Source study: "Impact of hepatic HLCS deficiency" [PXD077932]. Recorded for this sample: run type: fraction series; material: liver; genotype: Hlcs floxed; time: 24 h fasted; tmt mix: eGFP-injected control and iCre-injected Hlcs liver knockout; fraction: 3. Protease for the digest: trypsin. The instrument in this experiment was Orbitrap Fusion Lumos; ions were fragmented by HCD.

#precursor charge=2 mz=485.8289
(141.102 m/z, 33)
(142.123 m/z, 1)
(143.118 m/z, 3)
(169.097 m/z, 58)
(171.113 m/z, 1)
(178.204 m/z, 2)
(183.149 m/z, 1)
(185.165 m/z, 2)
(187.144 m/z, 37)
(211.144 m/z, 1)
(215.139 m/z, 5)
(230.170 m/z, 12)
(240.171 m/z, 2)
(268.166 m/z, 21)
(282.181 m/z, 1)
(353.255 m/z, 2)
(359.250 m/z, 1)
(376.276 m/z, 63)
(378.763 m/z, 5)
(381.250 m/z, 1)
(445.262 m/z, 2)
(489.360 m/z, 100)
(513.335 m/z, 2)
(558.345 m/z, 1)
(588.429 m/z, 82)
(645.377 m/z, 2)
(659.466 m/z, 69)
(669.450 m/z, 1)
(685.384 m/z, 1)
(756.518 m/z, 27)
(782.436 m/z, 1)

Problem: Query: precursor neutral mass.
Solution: It comes to 969.643 Da, via (m/z − 1.00728) × 2.

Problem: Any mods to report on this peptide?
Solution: Yes. The peptide carries the following: a TMT 6/10/11-plex tag on K7.

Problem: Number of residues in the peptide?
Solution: The peptide is 7 residues long.

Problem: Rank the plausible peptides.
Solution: TLPAVLK(+229.16)
Assignment confidence: 99%

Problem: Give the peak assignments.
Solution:
y2 489.360
y3 588.429
y4 659.466
y1 376.276
int PA 169.097
a2 187.144
int PA-CO 141.102
y5 756.518
int PAV 268.166
cleaved tag 230.170
b2 215.139
y5(2+) 378.763
int AV-CO 143.118
int LP 211.144
int LP-CO 183.149
int LPA 282.181
int LPAV 381.250
int AV 171.113
y1-NH3 359.250

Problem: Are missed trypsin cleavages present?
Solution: No site was missed.

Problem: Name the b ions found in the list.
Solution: b2.

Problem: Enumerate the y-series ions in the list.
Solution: y1, y2, y3, y4 and y5.